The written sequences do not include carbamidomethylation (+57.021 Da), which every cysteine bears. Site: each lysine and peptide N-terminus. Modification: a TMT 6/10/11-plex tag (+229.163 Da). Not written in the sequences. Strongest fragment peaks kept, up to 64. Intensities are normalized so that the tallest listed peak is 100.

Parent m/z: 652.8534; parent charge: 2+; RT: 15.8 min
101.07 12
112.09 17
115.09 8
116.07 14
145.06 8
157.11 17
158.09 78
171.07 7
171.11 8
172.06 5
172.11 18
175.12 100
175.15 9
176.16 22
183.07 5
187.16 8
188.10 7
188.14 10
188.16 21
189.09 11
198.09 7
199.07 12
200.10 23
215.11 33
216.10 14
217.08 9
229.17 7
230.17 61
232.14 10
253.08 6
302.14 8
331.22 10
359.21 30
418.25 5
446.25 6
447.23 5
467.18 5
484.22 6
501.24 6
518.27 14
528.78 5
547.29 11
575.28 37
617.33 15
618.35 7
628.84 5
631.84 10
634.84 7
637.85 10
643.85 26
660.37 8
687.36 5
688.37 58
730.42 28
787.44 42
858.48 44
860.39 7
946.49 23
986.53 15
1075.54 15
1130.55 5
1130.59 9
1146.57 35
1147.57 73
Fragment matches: y1+ +R (175.12); y2+ +G (232.14); y4+ +QS (447.23); y5+ +A (518.27); y6+ +V (617.33); y7+ +I (730.42); y9+ +SE (946.49); b1+ +E (359.21); b3+ +SE (575.28); b4+ +I (688.37); b5+ +V (787.44); b6+ +A (858.48); b7+ +Q (986.53); b9+ +SG (1130.59); y1-H2O+ (157.11); y1-NH3+ (158.09); y2-NH3+ (215.11); y3-NH3+ (302.14); y5-NH3+ (501.24); a1+ (331.22); a2+ (418.25); a3+ (547.29); a4+ (660.37); parent-H2O++ (643.85); internal-VA (171.11); internal-AQ-CO (172.11); internal-QS-CO (188.10); internal-SE-CO (189.09); internal-QS-H2O (198.09); internal-AQ (200.10); internal-QS (216.10); internal-SE (217.08); immonium Q (101.07); immonium R-NH3 (112.09); tag ion (230.17)
Leading candidate: ESEIVAQSGR
Conf.: confident, 99%
Chemical formula: C51[13C]4H94N15[15N]O20
Precursor mass error: -0.9 ppm
Share of listed intensity explained: 70%
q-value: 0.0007
Precursor neutral mass: 1303.692 Da
Order not shown by the fragments: S2-E3

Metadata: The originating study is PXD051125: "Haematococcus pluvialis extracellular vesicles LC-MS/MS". The sample: organism: Haematococcus pluvialis; material: extracellular vesicles from culture medium; treatment: high light (350 µmol/m2/s) and sodium acetate (45 mM) stress; extract: exosome protein extraction kit, tryptic peptides; method: TMT labelling, HPLC fractionation, LC-MS/MS. Enzyme: trypsin.